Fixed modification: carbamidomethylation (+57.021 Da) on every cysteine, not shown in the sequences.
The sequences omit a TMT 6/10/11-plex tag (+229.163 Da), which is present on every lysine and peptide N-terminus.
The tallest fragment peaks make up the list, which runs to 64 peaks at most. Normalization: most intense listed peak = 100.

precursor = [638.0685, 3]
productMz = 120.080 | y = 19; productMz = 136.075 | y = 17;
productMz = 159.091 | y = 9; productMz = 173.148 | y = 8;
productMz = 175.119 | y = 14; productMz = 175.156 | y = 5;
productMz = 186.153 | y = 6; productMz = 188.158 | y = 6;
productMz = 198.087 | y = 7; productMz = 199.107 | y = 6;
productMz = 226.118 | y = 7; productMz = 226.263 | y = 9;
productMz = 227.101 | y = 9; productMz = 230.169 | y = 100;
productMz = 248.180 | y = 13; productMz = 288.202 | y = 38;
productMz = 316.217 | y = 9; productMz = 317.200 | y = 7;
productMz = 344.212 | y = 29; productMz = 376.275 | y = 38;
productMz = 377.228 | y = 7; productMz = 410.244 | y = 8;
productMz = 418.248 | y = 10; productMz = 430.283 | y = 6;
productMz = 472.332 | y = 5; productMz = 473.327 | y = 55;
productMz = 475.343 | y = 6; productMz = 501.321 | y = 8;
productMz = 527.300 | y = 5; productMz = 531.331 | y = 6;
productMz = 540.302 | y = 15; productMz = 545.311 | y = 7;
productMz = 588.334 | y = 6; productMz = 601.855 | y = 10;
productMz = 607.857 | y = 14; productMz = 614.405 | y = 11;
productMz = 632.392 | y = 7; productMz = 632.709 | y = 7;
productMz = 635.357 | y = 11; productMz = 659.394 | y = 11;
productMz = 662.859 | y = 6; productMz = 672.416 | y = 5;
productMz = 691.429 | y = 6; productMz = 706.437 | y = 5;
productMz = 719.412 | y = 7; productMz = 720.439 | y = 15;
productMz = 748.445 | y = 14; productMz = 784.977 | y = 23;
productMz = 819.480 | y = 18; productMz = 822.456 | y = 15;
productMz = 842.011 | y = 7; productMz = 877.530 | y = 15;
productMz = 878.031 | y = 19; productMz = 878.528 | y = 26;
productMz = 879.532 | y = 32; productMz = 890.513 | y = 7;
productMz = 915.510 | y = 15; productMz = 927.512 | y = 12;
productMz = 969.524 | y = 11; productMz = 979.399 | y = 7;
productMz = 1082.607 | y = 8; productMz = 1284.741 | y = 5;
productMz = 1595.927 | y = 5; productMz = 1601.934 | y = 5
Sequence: STIGAYFLKPK
Probability correct: 99%
Mods: only the fixed ones
Intensity explained: 38%
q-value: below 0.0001
Protein match: WD repeat-containing protein 36 (WDR36, Q8NI36)
Protein positions: 422-432
Species: Homo sapiens
Order not fixed by the main ion series: G4-A5
Fragment ions: 120.080 -> F immonium; 136.075 -> Y immonium; 230.169 -> tag ion; 317.200 -> b1; 376.275 -> y1; 418.248 -> b2; 472.332 -> y4^2; 473.327 -> y2; 531.331 -> b3; 632.392 -> p-NH3^3; 659.394 -> b5; 691.429 -> y8^2; 720.439 -> b9^2; 822.456 -> b6; 969.524 -> b7; 1082.607 -> b8

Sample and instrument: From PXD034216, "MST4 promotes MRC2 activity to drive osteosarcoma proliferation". The sample is from Homo sapiens. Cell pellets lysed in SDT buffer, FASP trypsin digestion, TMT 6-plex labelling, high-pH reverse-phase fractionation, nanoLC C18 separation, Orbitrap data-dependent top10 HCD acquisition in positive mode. Conditions of this sample: strain: SaOS-2; material: osteosarcoma cells; tmt mix: MST4 overexpression and empty vector control, three replicates each. The digesting enzyme was trypsin. Instrument = Orbitrap Fusion; fragmentation = HCD.